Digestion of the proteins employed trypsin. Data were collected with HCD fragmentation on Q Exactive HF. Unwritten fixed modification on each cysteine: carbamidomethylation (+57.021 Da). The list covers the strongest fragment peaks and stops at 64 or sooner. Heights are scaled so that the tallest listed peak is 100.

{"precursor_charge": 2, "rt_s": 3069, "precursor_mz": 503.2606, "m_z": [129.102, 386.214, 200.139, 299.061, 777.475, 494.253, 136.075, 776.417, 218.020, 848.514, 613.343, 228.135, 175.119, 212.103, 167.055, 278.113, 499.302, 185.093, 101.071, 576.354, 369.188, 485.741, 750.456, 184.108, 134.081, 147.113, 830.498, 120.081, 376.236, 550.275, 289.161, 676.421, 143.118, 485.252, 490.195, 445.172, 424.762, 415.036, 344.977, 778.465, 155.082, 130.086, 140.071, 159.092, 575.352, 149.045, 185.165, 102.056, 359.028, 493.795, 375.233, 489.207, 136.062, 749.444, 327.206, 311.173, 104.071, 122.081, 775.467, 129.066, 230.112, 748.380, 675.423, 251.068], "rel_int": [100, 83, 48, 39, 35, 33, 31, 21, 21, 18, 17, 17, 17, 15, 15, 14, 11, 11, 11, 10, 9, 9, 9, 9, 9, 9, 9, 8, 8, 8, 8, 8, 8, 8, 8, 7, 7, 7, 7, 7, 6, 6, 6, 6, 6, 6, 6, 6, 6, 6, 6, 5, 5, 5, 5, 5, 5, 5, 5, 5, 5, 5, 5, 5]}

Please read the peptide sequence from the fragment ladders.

The precursor appears at m/z 503.2606 with charge 2+; its neutral mass is 1004.507 Da.

Reading the y ions from the C-terminus, with water plus a proton (19.018) as the start:
y1 175.119: +156.101 = R
y 289.161: +114.042 = a gap consistent with N, or G + G
y 386.214: +97.053 = P
y 499.302: +113.088 = L/I
y 613.343: +114.041 = N
y 776.417: +163.074 = Y
Subtracting the last y ion from MH+: 229.10 = a gap consistent with Q + T

Result: <gap 229.10>YNLP<gap 114.042>R, incomplete where a mass is shown. Each L may be isoleucine.

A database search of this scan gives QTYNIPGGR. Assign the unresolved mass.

QT accounts for the 229.10 gap (calc. 229.106).
GG accounts for the 114.042 gap (calc. 114.043).
Its calculated mass is 1004.504 Da, and the precursor gives 1004.507.

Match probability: 99%
Interpreted peaks: 101.071 [a1+], 136.075 [imm Y], 175.119 [y1+], 212.103 [b2-H2O+], 230.112 [b2+], 289.161 [y3+], 369.188 [y4-NH3+], 386.214 [y4+], 489.207 [b4-H2O+], 490.195 [b4-NH3+], 494.253 [p-H2O++], 499.302 [y5+], 613.343 [y6+], 776.417 [y7+]